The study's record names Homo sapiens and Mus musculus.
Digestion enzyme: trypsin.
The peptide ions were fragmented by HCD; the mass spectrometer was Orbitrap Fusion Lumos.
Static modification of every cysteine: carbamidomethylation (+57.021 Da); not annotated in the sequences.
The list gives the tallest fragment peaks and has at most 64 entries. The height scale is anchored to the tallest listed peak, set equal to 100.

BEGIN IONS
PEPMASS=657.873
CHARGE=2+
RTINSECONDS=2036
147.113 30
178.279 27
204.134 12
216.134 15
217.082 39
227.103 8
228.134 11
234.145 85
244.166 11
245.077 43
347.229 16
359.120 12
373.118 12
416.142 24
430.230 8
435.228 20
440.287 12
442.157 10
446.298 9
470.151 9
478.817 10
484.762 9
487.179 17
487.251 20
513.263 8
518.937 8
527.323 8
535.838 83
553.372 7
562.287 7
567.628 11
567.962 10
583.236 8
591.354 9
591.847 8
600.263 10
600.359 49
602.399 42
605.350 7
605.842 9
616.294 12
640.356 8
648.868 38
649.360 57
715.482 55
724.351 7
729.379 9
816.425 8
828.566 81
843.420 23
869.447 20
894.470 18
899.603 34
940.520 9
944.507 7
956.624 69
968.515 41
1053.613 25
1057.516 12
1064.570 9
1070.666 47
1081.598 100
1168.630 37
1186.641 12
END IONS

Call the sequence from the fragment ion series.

With m/z 657.873 and charge 2+, the precursor has a neutral mass of 1313.731 Da.

Take water plus a proton (19.018) as the start and read the y series from the C-terminus:
y1 147.113: +128.095 = K
y2 234.145: +87.032 = S
y3 347.229: +113.084 = L/I
y4 446.298: +99.069 = V
y5 602.399: +156.101 = R
y6 715.482: +113.083 = L/I
y7 828.566: +113.084 = L/I
y8 899.603: +71.037 = A
y9 956.624: +57.021 = G
y10 1070.666: +114.042 = N
The whole peptide (MH+) lies 244.07 above the last y ion, matching a mass that would fit D + E, or M(+15.99) + P

Starting from a proton (1.007), the b series reads from the N-terminus:
b2 245.077: +244.070 = a mass that would fit D + E, or M(+15.99) + P
b3 359.120: +114.043 = N
b4 416.142: +57.022 = G
b5 487.179: +71.037 = A
b6 600.263: +113.084 = L/I
b8 869.447: +269.184 = a mass that would fit L/I + R
b9 968.515: +99.068 = V
b10 1081.598: +113.083 = L/I
b11 1168.630: +87.032 = S
Step from the final b ion to the whole peptide (MH+ - H2O): 128.10 = K

That gives [gap 244.070]NGALLRVLSK; these steps do not settle the rest. Mass does not tell L from I, so L stands for either.

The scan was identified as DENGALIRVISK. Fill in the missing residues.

The gap of 244.070 is DE, calculated 244.070.
The whole peptide comes to 1313.730 Da, against 1313.731 measured.

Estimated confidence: secure, 99%
Explained peaks: y(1) at 147.113 | y(2) at 234.145 | y(3) at 347.229 | y(4) at 446.298 | y(5) at 602.399 | y(6) at 715.482 | y(7) at 828.566 | y(8) at 899.603 | y(9) at 956.624 | y(9)++ at 478.817 | y(10) at 1070.666 | y(10)++ at 535.838 | y(11)++ at 600.359 | b(2) at 245.077 | b(3) at 359.120 | b(4) at 416.142 | b(5) at 487.179 | b(6) at 600.263 | b(8) at 869.447 | b(8)++ at 435.228 | b(9) at 968.515 | b(9)++ at 484.762 | b(10) at 1081.598 | b(11) at 1168.630 | y(2)-H2O at 216.134 | y(10)-NH3++ at 527.323 | y(11)-H2O++ at 591.354 | y(11)-NH3++ at 591.847 | b(5)-NH3 at 470.151 | b(6)-NH3 at 583.236 | b(10)-NH3 at 1064.570 | a(2) at 217.082 | a(9) at 940.520 | prec-H2O++ at 648.868 | prec-NH3++ at 649.360